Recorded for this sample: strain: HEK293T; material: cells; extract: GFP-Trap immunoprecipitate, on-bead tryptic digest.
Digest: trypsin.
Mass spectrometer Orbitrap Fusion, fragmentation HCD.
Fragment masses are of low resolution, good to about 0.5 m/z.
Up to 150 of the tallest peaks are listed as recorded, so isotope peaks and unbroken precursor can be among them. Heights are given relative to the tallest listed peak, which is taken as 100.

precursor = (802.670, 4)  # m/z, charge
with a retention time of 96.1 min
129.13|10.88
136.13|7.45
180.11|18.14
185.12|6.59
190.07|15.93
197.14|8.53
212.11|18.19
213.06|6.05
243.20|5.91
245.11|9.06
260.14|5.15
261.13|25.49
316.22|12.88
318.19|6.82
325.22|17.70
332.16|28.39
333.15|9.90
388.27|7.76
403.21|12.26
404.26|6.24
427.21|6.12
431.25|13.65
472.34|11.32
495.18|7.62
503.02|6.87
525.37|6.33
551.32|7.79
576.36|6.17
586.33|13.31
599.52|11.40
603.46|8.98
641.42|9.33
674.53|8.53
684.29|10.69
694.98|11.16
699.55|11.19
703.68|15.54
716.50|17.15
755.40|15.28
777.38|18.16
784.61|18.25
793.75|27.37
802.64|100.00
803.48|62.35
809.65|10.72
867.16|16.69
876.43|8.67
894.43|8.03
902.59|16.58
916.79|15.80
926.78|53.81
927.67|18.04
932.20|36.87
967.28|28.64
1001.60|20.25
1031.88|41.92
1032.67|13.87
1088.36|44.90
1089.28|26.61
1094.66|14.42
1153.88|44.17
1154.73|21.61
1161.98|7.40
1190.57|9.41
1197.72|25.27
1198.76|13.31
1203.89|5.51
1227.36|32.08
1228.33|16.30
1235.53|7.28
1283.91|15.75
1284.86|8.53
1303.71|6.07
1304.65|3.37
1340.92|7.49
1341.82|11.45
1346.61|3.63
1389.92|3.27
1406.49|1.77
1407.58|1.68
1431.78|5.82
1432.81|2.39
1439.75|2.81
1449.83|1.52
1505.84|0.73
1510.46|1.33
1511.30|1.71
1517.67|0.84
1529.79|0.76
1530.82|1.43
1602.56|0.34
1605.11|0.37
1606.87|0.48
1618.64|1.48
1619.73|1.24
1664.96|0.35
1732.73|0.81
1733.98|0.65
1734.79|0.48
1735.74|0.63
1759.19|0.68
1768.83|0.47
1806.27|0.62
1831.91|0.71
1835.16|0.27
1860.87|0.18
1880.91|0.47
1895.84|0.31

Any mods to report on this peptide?
Yes. Modification(s): oxidation on M2.

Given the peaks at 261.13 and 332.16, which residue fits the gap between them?
The difference is 71.03, which corresponds to alanine (A), residue mass 71.04.

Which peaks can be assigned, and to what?
y24+++ at 926.78; y19++ at 1088.36; y20++ at 1153.88; y18++ at 1031.88; y21++ at 1227.36; y17++ at 967.28; b3 at 332.16; b2 at 261.13; y6 at 777.38; y12++ at 716.50; y15++ at 867.16; b8 at 902.59; y16++ at 916.79; y22++ at 1283.91; b7 at 755.40; b4 at 431.25; a4 at 403.21; y14++ at 809.65; y10 at 1190.57; y3++ at 245.11; y7 at 876.43; y23+++ at 894.43; y23++ at 1340.92; y8++ at 503.02; y4 at 576.36; y11 at 1303.71; b2-H2O at 243.20; y12 at 1431.78; y11 isotope at 1304.65; y12 isotope at 1432.81; y13 at 1530.82; y16 at 1831.91

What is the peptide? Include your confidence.
LM(ox)AVPNLFMLETVDSVKLADKVNSSWQR [confident, 99%]

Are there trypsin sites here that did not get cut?
Number missed: 2, directly after K17 and K21.

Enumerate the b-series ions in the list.
b2, b3, b4, b7 and b8.

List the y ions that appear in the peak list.
y3, y4, y6, y7, y8, y10, y11, y12, y13, y14, y15, y16, y17, y18, y19, y20, y21, y22, y23 and y24.